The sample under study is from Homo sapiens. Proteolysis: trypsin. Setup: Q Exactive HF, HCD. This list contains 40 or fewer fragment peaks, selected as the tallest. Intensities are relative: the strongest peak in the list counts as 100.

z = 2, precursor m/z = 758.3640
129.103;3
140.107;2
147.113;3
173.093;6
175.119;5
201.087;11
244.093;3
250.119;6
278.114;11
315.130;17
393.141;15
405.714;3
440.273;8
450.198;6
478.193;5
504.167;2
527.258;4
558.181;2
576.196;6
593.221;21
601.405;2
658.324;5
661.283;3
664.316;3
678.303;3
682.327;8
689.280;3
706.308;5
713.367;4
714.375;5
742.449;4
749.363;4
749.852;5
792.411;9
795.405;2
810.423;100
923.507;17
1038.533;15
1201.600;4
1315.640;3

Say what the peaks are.
| m/z | ion |
|---|---|
| 147.113 | y1 |
| 440.273 | y3 |
| 713.367 | y6 |
| 810.423 | y7 |
| 405.714 | y7 2+ |
| 923.507 | y8 |
| 1038.533 | y9 |
| 1201.600 | y10 |
| 1315.640 | y11 |
| 658.324 | y11 2+ |
| 201.087 | b2 |
| 315.130 | b3 |
| 478.193 | b4 |
| 593.221 | b5 |
| 706.308 | b6 |
| 129.103 | y1-H2O |
| 792.411 | y7-H2O |
| 576.196 | b5-NH3 |
| 689.280 | b6-NH3 |
| 173.093 | a2 |
| 450.198 | a4 |
| 749.363 | parent-H2O 2+ |
| 749.852 | parent-NH3 2+ |
| 244.093 | EN internal |
| 250.119 | NY-CO internal |
| 278.114 | NY internal |
| 393.141 | NYD internal |
| 527.258 | PSADR internal |
| 664.316 | PSADRH internal |

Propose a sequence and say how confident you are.
  AENYDIPSADRHK - 99%

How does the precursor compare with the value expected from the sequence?
The error is +1.4 ppm, given a calculated m/z of 758.3630.

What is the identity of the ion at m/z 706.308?
m/z 706.308 is due to b6, that is, the first 6 residues (AENYDI), charge 1+.

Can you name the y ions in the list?
y1, y3, y6, y7, y8, y9, y10 and y11.

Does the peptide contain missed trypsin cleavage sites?
Uncut after R11; total 1.